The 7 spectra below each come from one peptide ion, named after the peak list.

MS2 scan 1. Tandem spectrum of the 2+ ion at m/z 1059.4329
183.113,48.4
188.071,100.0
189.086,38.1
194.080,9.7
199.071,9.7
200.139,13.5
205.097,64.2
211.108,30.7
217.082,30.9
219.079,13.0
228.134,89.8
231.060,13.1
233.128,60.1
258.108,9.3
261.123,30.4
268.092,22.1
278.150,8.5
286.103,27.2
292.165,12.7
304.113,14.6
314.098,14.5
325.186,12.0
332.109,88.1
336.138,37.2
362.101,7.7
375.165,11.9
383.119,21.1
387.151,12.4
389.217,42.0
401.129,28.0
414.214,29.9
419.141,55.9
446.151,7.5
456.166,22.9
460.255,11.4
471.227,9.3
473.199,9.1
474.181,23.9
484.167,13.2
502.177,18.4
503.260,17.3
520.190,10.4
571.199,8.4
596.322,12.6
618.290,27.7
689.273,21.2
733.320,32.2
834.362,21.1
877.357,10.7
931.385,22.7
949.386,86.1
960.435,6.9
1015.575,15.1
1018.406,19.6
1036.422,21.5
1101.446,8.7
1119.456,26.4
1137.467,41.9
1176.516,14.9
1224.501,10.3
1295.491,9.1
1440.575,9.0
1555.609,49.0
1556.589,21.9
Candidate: LNPYKNDDTDSTSTDDMW
P(correct): 0.90
Could also be: n/a
Monoisotopic mass: 2116.8531 Da; Source protein: Protein phosphatase 1A (PPM1A, P35813); Location: 365-382; Species: Homo sapiens; Neutral mass: 2116.851 Da
Annotated peaks:
183.113,48.4 "?"
188.071,100.0 "?"
189.086,38.1 "?"
194.080,9.7 "?"
199.071,9.7 "?"
200.139,13.5 "a2"
205.097,64.2 "y1"
211.108,30.7 "b2-NH3"
217.082,30.9 "?"
219.079,13.0 "?"
228.134,89.8 "b2"
231.060,13.1 "?"
233.128,60.1 "?"
258.108,9.3 "?"
261.123,30.4 "?"
268.092,22.1 "?"
278.150,8.5 "?"
286.103,27.2 "?"
292.165,12.7 "?"
304.113,14.6 "?"
314.098,14.5 "?"
325.186,12.0 "b3"
332.109,88.1 "?"
336.138,37.2 "y2"
362.101,7.7 "?"
375.165,11.9 "?"
383.119,21.1 "?"
387.151,12.4 "?"
389.217,42.0 "?"
401.129,28.0 "?"
414.214,29.9 "?"
419.141,55.9 "?"
446.151,7.5 "?"
456.166,22.9 "?"
460.255,11.4 "?"
471.227,9.3 "b4-NH3"
473.199,9.1 "?"
474.181,23.9 "?"
484.167,13.2 "?"
502.177,18.4 "?"
503.260,17.3 "?"
520.190,10.4 "?"
571.199,8.4 "?"
596.322,12.6 "?"
618.290,27.7 "?"
689.273,21.2 "?"
733.320,32.2 "?"
834.362,21.1 "b15 2+"
877.357,10.7 "?"
931.385,22.7 "?"
949.386,86.1 "?"
960.435,6.9 "b8"
1015.575,15.1 "?"
1018.406,19.6 "?"
1036.422,21.5 "?"
1101.446,8.7 "?"
1119.456,26.4 "?"
1137.467,41.9 "?"
1176.516,14.9 "b10"
1224.501,10.3 "?"
1295.491,9.1 "?"
1440.575,9.0 "?"
1555.609,49.0 "?"
1556.589,21.9 "?"

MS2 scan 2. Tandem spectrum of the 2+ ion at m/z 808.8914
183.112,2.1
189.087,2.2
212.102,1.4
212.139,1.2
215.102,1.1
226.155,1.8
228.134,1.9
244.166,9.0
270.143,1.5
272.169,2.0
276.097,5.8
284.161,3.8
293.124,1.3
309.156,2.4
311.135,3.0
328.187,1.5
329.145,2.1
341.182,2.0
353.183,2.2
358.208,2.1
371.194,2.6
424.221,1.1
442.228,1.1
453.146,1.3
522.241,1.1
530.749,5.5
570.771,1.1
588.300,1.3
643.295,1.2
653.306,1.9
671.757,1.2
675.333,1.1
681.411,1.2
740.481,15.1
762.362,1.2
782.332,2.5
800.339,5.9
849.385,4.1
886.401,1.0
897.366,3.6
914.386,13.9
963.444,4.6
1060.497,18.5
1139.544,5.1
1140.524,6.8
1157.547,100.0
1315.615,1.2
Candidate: TSLSAPPNSSSTENPK
P(correct): 0.99
Could also be: n/a
Monoisotopic mass: 1615.7689 Da; Source protein: Gamma-interferon-inducible protein 16 (IFI16, Q16666); Location: 171-186; Species: Homo sapiens; Neutral mass: 1615.768 Da
Annotated peaks:
183.112,2.1 "?"
189.087,2.2 "b2"
212.102,1.4 "internal PN"
212.139,1.2 "?"
215.102,1.1 "?"
226.155,1.8 "y2-H2O"
228.134,1.9 "?"
244.166,9.0 "y2"
270.143,1.5 "?"
272.169,2.0 "?"
276.097,5.8 "?"
284.161,3.8 "b3-H2O"
293.124,1.3 "?"
309.156,2.4 "internal PPN"
311.135,3.0 "?"
328.187,1.5 "?"
329.145,2.1 "?"
341.182,2.0 "y3-NH3"
353.183,2.2 "internal SAPP"
358.208,2.1 "y3"
371.194,2.6 "b4-H2O"
424.221,1.1 "?"
442.228,1.1 "b5-H2O"
453.146,1.3 "?"
522.241,1.1 "y10-NH3 2+"
530.749,5.5 "y10 2+"
570.771,1.1 "?"
588.300,1.3 "y5"
643.295,1.2 "?"
653.306,1.9 "?"
671.757,1.2 "?"
675.333,1.1 "y6"
681.411,1.2 "?"
740.481,15.1 "?"
762.362,1.2 "y7"
782.332,2.5 "?"
800.339,5.9 "?"
849.385,4.1 "y8"
886.401,1.0 "?"
897.366,3.6 "?"
914.386,13.9 "?"
963.444,4.6 "y9"
1060.497,18.5 "y10"
1139.544,5.1 "y11-H2O"
1140.524,6.8 "y11-NH3"
1157.547,100.0 "y11"
1315.615,1.2 "y13"

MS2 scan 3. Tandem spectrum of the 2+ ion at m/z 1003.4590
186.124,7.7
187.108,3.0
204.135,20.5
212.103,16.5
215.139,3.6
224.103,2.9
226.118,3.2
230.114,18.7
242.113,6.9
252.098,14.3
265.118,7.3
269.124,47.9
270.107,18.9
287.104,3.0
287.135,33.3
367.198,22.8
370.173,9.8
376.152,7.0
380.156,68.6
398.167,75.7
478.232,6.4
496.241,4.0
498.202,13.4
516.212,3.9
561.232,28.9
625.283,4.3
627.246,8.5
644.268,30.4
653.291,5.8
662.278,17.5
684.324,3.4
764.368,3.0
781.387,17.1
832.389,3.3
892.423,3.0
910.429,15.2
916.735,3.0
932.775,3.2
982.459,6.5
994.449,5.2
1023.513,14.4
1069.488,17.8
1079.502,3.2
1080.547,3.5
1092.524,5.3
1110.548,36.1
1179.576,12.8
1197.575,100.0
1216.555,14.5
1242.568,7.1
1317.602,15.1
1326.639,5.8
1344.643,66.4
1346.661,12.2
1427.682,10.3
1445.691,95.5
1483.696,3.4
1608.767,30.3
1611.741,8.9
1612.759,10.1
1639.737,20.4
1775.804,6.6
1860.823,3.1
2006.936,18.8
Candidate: (-17.03)-QGTQYTFSSIEREEYGK
P(correct): 0.99
Could also be: n/a
Monoisotopic mass: 2004.9065 Da; Source protein: FACT complex subunit SSRP1 (SSRP1, Q08945); Location: 397-413; Species: Homo sapiens; Neutral mass: 2004.903 Da
Annotated peaks:
186.124,7.7 "y2-H2O"
187.108,3.0 "y2-NH3"
204.135,20.5 "y2"
212.103,16.5 "internal TQ-H2O"
215.139,3.6 "?"
224.103,2.9 "?"
226.118,3.2 "?"
230.114,18.7 "internal TQ"
242.113,6.9 "a3"
252.098,14.3 "b3-H2O"
265.118,7.3 "internal YT"
269.124,47.9 "internal GTQ-H2O"
270.107,18.9 "b3"
287.104,3.0 "?"
287.135,33.3 "internal GTQ"
367.198,22.8 "y3"
370.173,9.8 "a4"
376.152,7.0 "?"
380.156,68.6 "b4-H2O"
398.167,75.7 "b4"
478.232,6.4 "y4-H2O"
496.241,4.0 "y4"
498.202,13.4 "?"
516.212,3.9 "?"
561.232,28.9 "b5"
625.283,4.3 "y5"
627.246,8.5 "?"
644.268,30.4 "b6-H2O"
653.291,5.8 "?"
662.278,17.5 "b6"
684.324,3.4 "?"
764.368,3.0 "?"
781.387,17.1 "y6"
832.389,3.3 "?"
892.423,3.0 "y7-H2O"
910.429,15.2 "y7"
916.735,3.0 "?"
932.775,3.2 "?"
982.459,6.5 "?"
994.449,5.2 "precursor-H2O 2+"
1023.513,14.4 "y8"
1069.488,17.8 "?"
1079.502,3.2 "?"
1080.547,3.5 "?"
1092.524,5.3 "?"
1110.548,36.1 "y9"
1179.576,12.8 "y10-H2O"
1197.575,100.0 "y10"
1216.555,14.5 "?"
1242.568,7.1 "?"
1317.602,15.1 "?"
1326.639,5.8 "y11-H2O"
1344.643,66.4 "y11"
1346.661,12.2 "?"
1427.682,10.3 "y12-H2O"
1445.691,95.5 "y12"
1483.696,3.4 "?"
1608.767,30.3 "y13"
1611.741,8.9 "a14"
1612.759,10.1 "?"
1639.737,20.4 "b14"
1775.804,6.6 "?"
1860.823,3.1 "?"
2006.936,18.8 "?"

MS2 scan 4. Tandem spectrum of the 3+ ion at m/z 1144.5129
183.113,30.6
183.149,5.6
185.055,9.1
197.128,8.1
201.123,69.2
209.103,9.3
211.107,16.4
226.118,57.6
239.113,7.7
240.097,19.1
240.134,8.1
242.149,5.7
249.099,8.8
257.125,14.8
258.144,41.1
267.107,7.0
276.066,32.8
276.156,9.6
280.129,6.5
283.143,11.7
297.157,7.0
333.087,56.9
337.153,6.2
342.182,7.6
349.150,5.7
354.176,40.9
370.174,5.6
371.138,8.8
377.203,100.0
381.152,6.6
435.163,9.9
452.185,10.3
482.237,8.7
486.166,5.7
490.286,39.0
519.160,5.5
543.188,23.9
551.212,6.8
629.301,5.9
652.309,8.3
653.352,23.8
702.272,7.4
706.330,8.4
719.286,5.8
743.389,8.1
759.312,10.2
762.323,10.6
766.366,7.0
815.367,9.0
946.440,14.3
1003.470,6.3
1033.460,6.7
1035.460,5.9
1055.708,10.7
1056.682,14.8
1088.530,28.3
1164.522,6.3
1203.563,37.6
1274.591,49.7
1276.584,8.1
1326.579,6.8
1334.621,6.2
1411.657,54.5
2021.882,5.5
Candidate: EVC(+57.02)DGWSLANHEYFALQHADSSNFYITEK
P(correct): 0.90
Could also be: n/a
Monoisotopic mass: 3430.5201 Da; Source protein: Engulfment and cell motility protein 1 (ELMO1, Q92556); Location: 36-64; Species: Homo sapiens; Neutral mass: 3430.517 Da
Annotated peaks:
183.113,30.6 "?"
183.149,5.6 "?"
185.055,9.1 "?"
197.128,8.1 "?"
201.123,69.2 "a2"
209.103,9.3 "internal HA"
211.107,16.4 "b2-H2O"
226.118,57.6 "?"
239.113,7.7 "internal HE-CO"
240.097,19.1 "?"
240.134,8.1 "?"
242.149,5.7 "internal LQ"
249.099,8.8 "internal HE-H2O"
257.125,14.8 "?"
258.144,41.1 "y2-H2O"
267.107,7.0 "internal HE"
276.066,32.8 "internal C(+57.02)D"
276.156,9.6 "y2"
280.129,6.5 "?"
283.143,11.7 "?"
297.157,7.0 "?"
333.087,56.9 "internal C(+57.02)DG"
337.153,6.2 "?"
342.182,7.6 "?"
349.150,5.7 "internal SNF"
354.176,40.9 "?"
370.174,5.6 "?"
371.138,8.8 "b3-H2O"
377.203,100.0 "y3"
381.152,6.6 "internal NHE"
435.163,9.9 "?"
452.185,10.3 "?"
482.237,8.7 "?"
486.166,5.7 "b4-H2O"
490.286,39.0 "y4"
519.160,5.5 "?"
543.188,23.9 "b5-H2O"
551.212,6.8 "?"
629.301,5.9 "?"
652.309,8.3 "?"
653.352,23.8 "y5"
702.272,7.4 "?"
706.330,8.4 "y12 2+"
719.286,5.8 "?"
743.389,8.1 "?"
759.312,10.2 "?"
762.323,10.6 "?"
766.366,7.0 "?"
815.367,9.0 "?"
946.440,14.3 "?"
1003.470,6.3 "?"
1033.460,6.7 "?"
1035.460,5.9 "?"
1055.708,10.7 "?"
1056.682,14.8 "?"
1088.530,28.3 "y9"
1164.522,6.3 "?"
1203.563,37.6 "y10"
1274.591,49.7 "y11"
1276.584,8.1 "?"
1326.579,6.8 "?"
1334.621,6.2 "y23-NH3 2+"
1411.657,54.5 "y12"
2021.882,5.5 "?"

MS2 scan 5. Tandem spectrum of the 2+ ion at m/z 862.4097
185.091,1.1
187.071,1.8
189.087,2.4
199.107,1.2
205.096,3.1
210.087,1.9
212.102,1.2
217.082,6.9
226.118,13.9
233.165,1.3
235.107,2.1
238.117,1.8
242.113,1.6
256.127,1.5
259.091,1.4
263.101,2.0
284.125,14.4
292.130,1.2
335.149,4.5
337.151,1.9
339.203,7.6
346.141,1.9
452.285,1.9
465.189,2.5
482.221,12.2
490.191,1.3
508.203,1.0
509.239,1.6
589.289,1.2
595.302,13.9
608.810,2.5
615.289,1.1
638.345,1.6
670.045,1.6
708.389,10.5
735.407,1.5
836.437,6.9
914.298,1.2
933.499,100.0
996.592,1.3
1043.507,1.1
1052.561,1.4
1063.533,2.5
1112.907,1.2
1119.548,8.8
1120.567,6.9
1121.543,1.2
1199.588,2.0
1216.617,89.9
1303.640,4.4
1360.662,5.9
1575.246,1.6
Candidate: TDFGSPGEPQIIFC(+57.02)R
P(correct): 0.99
Could also be: n/a
Monoisotopic mass: 1722.8036 Da; Source protein: Receptor-type tyrosine-protein phosphatase C (PTPRC, P08575); Location: 387-401; Species: Homo sapiens; Neutral mass: 1722.805 Da
Annotated peaks:
185.091,1.1 "internal SP"
187.071,1.8 "internal GE"
189.087,2.4 "a2"
199.107,1.2 "?"
205.096,3.1 "internal FG"
210.087,1.9 "?"
212.102,1.2 "?"
217.082,6.9 "b2"
226.118,13.9 "internal PQ"
233.165,1.3 "?"
235.107,2.1 "internal DF-CO"
238.117,1.8 "?"
242.113,1.6 "internal GSP"
256.127,1.5 "?"
259.091,1.4 "?"
263.101,2.0 "internal DF"
284.125,14.4 "internal PGE"
292.130,1.2 "internal FGS"
335.149,4.5 "y2"
337.151,1.9 "?"
339.203,7.6 "internal PQI"
346.141,1.9 "b3-H2O"
452.285,1.9 "internal PQII"
465.189,2.5 "y3-NH3"
482.221,12.2 "y3"
490.191,1.3 "b5-H2O"
508.203,1.0 "b5"
509.239,1.6 "?"
589.289,1.2 "?"
595.302,13.9 "y4"
608.810,2.5 "y10 2+"
615.289,1.1 "?"
638.345,1.6 "?"
670.045,1.6 "?"
708.389,10.5 "y5"
735.407,1.5 "?"
836.437,6.9 "y6"
914.298,1.2 "?"
933.499,100.0 "y7"
996.592,1.3 "?"
1043.507,1.1 "?"
1052.561,1.4 "?"
1063.533,2.5 "?"
1112.907,1.2 "?"
1119.548,8.8 "y9"
1120.567,6.9 "?"
1121.543,1.2 "?"
1199.588,2.0 "y10-NH3"
1216.617,89.9 "y10"
1303.640,4.4 "y11"
1360.662,5.9 "y12"
1575.246,1.6 "?"

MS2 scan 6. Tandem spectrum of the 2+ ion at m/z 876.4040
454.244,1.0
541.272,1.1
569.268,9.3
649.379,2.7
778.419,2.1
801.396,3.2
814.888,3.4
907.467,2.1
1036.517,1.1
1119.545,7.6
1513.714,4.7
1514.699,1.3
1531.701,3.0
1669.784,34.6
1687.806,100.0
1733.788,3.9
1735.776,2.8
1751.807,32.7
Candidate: RPAEDM(+15.99)EEEQAFKR
P(correct): 0.90
Could also be: n/a
Monoisotopic mass: 1750.7944 Da; Source protein: Heterogeneous nuclear ribonucleoprotein K (HNRNPK, P61978); Location: 22-35; Species: Homo sapiens; Neutral mass: 1750.793 Da
Annotated peaks:
454.244,1.0 "b4"
541.272,1.1 "a5"
569.268,9.3 "b5"
649.379,2.7 "y5"
778.419,2.1 "y6"
801.396,3.2 "?"
814.888,3.4 "?"
907.467,2.1 "y7"
1036.517,1.1 "y8"
1119.545,7.6 "y9-CH4SO"
1513.714,4.7 "?"
1514.699,1.3 "?"
1531.701,3.0 "y13-CH4SO"
1669.784,34.6 "?"
1687.806,100.0 "?"
1733.788,3.9 "?"
1735.776,2.8 "?"
1751.807,32.7 "precursor"

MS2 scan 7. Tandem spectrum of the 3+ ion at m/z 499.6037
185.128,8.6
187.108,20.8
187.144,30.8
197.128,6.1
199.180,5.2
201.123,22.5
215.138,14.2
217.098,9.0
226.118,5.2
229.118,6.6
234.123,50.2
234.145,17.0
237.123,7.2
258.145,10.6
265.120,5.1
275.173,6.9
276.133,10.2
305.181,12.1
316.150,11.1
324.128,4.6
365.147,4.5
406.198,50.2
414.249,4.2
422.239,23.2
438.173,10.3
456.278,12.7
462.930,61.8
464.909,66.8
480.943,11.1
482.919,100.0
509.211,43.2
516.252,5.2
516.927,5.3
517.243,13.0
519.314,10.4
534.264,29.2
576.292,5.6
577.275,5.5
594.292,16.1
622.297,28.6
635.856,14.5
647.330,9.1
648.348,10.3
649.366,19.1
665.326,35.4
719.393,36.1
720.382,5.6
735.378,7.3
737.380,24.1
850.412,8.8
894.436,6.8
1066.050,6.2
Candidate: KTGSYGALAEITASK
P(correct): 0.90
Could also be: n/a
Monoisotopic mass: 1495.7882 Da; Source protein: Protein phosphatase 1 regulatory subunit 12A (PPP1R12A, O14974); Location: 442-456; Species: Homo sapiens; Neutral mass: 1495.789 Da
Annotated peaks:
185.128,8.6 "?"
187.108,20.8 "?"
187.144,30.8 "?"
197.128,6.1 "?"
199.180,5.2 "?"
201.123,22.5 "?"
215.138,14.2 "?"
217.098,9.0 "?"
226.118,5.2 "?"
229.118,6.6 "?"
234.123,50.2 "?"
234.145,17.0 "y2"
237.123,7.2 "?"
258.145,10.6 "?"
265.120,5.1 "?"
275.173,6.9 "?"
276.133,10.2 "?"
305.181,12.1 "y3"
316.150,11.1 "?"
324.128,4.6 "?"
365.147,4.5 "?"
406.198,50.2 "?"
414.249,4.2 "?"
422.239,23.2 "?"
438.173,10.3 "?"
456.278,12.7 "?"
462.930,61.8 "?"
464.909,66.8 "?"
480.943,11.1 "?"
482.919,100.0 "?"
509.211,43.2 "?"
516.252,5.2 "?"
516.927,5.3 "?"
517.243,13.0 "?"
519.314,10.4 "y5"
534.264,29.2 "?"
576.292,5.6 "?"
577.275,5.5 "?"
594.292,16.1 "b6"
622.297,28.6 "?"
635.856,14.5 "?"
647.330,9.1 "?"
648.348,10.3 "?"
649.366,19.1 "?"
665.326,35.4 "b7"
719.393,36.1 "y7"
720.382,5.6 "?"
735.378,7.3 "?"
737.380,24.1 "?"
850.412,8.8 "?"
894.436,6.8 "?"
1066.050,6.2 "?"

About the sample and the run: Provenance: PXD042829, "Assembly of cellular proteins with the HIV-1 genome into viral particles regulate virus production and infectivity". Sample organism: Homo sapiens. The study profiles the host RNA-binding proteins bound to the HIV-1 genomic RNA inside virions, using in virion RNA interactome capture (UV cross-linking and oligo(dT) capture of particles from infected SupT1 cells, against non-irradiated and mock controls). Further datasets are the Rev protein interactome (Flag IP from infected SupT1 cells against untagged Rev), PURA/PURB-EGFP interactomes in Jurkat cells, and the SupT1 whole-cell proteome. Digestion enzyme: trypsin. Acquired on Q Exactive. Fragments with a clear isotope pattern were recalculated as singly charged ions.